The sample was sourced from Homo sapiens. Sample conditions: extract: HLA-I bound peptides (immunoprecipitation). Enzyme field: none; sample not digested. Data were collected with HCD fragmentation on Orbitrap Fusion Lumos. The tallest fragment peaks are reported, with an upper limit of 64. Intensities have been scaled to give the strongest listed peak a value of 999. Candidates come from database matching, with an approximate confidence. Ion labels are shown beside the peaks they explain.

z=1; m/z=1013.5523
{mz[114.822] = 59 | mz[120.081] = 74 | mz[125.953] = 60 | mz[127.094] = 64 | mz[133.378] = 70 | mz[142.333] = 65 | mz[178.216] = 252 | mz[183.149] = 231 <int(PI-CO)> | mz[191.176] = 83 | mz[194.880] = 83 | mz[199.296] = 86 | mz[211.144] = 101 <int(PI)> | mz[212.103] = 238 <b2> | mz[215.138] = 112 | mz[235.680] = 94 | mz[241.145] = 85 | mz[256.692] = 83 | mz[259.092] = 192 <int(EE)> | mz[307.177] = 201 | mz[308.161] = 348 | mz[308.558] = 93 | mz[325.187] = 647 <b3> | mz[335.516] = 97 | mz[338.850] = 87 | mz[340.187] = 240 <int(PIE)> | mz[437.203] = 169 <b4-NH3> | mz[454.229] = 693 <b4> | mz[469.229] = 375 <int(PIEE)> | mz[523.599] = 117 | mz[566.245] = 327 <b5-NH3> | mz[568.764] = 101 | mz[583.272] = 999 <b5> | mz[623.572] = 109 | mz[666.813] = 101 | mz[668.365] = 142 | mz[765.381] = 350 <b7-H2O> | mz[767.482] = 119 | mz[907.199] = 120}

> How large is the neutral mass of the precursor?
M = (m/z − 1.00728) × 1 = 1012.545 Da.

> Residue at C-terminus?
Leucine or isoleucine [L/I].

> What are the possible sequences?
NPIEEISVL (95%)

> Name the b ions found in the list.
b2, b3, b4 and b5.

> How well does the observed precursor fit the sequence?
The calculated m/z equals 1013.5514; accordingly, the error equals +0.9 ppm.

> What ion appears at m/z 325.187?
mz=325.187; ion=b3; description=the first 3 residues (NPI), charge 1+